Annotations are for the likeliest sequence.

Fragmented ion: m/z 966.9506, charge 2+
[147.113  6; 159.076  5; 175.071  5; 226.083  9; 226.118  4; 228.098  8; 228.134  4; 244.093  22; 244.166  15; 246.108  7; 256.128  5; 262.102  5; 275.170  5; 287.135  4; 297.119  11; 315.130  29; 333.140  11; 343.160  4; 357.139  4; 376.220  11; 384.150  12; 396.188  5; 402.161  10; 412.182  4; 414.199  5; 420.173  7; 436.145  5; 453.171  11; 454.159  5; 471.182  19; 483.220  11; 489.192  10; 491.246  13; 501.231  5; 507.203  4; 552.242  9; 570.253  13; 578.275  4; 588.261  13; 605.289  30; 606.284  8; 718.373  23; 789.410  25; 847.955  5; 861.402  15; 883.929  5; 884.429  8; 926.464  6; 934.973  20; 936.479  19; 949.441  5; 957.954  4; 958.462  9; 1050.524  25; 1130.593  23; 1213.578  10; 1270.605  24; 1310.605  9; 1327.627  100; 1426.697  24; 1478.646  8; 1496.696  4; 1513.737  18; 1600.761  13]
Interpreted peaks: 147.11 = y1+; 275.17 = y2+; 376.22 = y3+; 491.25 = y4+; 605.29 = y5+; 718.37 = y6+; 789.41 = y7+; 936.48 = y8+; 1050.52 = y9+; 1213.58 = y10+; 1270.61 = y11+; 1327.63 = y12+; 1426.70 = y13+; 1513.74 = y14+; 1600.76 = y15+; 175.07 = b2+; 262.10 = b3+; 333.14 = b4+; 420.17 = b5+; 507.20 = b6+; 1496.70 = y14-NH3+; 244.09 = b3-H2O+; 315.13 = b4-H2O+; 402.16 = b5-H2O+; 489.19 = b6-H2O+; 588.26 = b7-H2O+; 1310.61 = b14-H2O+; 957.95 = prec-H2O++; 159.08 = int(SA); 228.10 = int(SSA-H2O); 228.13 = int(LN); 246.11 = int(SSA); 343.16 = int(LND); 414.20 = int(ALND)
Suggested sequence: SSSASSVGGYNFALNDTQK
Conf.: high
Mods: none; Molecular formula: C81H125N23O32; Calculated mass: 1931.8861 Da; Intensity explained: 66%; Source protein: Medium-chain specific acyl-CoA dehydrogenase, mitochondrial (PSYICH_LOCUS7886, A0A9P0G9H5); Position in protein: 26-44; Species: Psylliodes chrysocephalus; Observed mass: 1931.887 Da; Peptide ends: one end was not made by the enzyme

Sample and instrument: The biological material was derived from Psylliodes chrysocephalus. Recorded for this sample: material: whole body, adult females (pool of 4). Cleavage enzyme: trypsin. Which instrument and fragmentation? Q Exactive and HCD.